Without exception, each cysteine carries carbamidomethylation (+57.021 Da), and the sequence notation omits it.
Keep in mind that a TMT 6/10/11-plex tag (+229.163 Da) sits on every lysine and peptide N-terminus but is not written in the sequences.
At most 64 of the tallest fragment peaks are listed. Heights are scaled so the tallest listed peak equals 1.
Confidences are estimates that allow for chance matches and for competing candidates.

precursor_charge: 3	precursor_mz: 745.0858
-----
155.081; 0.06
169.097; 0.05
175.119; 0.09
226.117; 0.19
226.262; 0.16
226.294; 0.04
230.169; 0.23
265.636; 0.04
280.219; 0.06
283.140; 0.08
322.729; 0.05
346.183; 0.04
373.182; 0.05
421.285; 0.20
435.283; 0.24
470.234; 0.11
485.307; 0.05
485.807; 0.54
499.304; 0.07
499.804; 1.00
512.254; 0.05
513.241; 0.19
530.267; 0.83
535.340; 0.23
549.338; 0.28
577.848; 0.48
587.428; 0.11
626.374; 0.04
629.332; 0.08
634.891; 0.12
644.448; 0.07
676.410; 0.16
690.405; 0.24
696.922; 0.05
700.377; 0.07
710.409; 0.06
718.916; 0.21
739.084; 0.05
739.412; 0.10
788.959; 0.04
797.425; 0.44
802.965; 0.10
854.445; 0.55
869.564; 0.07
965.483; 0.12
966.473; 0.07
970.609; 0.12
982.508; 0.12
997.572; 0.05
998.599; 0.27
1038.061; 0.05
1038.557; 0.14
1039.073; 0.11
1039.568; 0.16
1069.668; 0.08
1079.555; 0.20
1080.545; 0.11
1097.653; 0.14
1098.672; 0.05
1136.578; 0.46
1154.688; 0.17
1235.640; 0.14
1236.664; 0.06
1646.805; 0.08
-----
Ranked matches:
* KGPQEVGPQGPAVPSGGGR - near certain, 99%
Formula: C91[13C]8H163N27[15N]2O29; Calculated mass: 2232.2381 Da; Error: -1.1 ppm; Bond coverage: 14 of 18; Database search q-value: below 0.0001; Protein: Chromosome transmission fidelity protein 18 homolog (CHTF18, Q8WVB6); Residues: 455-473; Protein's organism: Homo sapiens; Measured neutral mass: 2232.236 Da
Assigned peaks: 155.08 (int(GP)) | 169.10 (int(PA)) | 175.12 (y1) | 226.12 (int(PQ)) | 230.17 (intact tag) | 265.64 (y6^2) | 283.14 (int(GPQ)) | 322.73 (b2^2) | 346.18 (y4) | 435.28 (b4^2) | 499.80 (b5^2) | 512.25 (y6-H2O) | 513.24 (y6-NH3) | 530.27 (y6) | 549.34 (b6^2) | 577.85 (b7^2) | 587.43 (b1) | 626.37 (b8^2) | 629.33 (y7) | 644.45 (b2) | 690.41 (b9^2) | 700.38 (y8) | 710.41 (b10-NH3^2) | 718.92 (b10^2) | 739.08 (parent-H2O^3) | 739.41 (parent-NH3^3) | 797.43 (y9) | 802.97 (b12^2) | 854.45 (y10) | 869.56 (b4) | 965.48 (y11-NH3) | 970.61 (a5) | 982.51 (y11) | 998.60 (b5) | 1079.56 (y12) | 1136.58 (y13) | 1154.69 (b7) | 1235.64 (y14) | 1646.81 (y18)

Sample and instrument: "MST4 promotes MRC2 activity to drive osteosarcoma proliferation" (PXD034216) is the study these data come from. The origin of the sample is Homo sapiens. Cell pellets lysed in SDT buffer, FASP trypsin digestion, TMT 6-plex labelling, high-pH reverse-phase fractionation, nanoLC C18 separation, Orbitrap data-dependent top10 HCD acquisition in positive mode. Sample details: strain: SaOS-2; material: osteosarcoma cells; tmt mix: MST4 overexpression and empty vector control, three replicates each. Peptides were generated by digestion with trypsin. Setup: Orbitrap Fusion, HCD.